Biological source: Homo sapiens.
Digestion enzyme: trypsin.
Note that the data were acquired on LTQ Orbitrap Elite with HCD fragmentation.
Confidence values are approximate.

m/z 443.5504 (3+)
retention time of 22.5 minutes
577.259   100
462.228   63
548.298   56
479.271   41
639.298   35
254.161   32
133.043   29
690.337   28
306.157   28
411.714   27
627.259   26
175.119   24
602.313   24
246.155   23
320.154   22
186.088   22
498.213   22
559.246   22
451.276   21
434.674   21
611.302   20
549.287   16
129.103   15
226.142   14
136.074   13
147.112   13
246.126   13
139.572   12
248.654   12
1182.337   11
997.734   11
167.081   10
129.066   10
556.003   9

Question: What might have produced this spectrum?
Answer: PRPGAC[+57.0215]IDSEAR (prob. 0.99)

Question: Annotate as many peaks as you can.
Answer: internal GA 129.066, immonium C(cam) 133.043, y(1) 175.119, y(2) 246.155, b(2) 254.161, b(6)++ 320.154, a(5) 451.276, y(4) 462.228, b(5) 479.271, y(5)-H2O 559.246, y(5) 577.259, a(6) 611.302, b(6) 639.298, y(6) 690.337

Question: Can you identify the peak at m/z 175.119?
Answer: Identity of m/z 175.119: y(1) - the last residue (R), charge 1+.

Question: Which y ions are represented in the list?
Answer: y1, y2, y4, y5 and y6.

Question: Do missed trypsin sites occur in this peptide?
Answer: Missed cleavages: none.

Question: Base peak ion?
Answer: m/z 577.259 = y(5); the last 5 residues (DSEAR), charge 1+.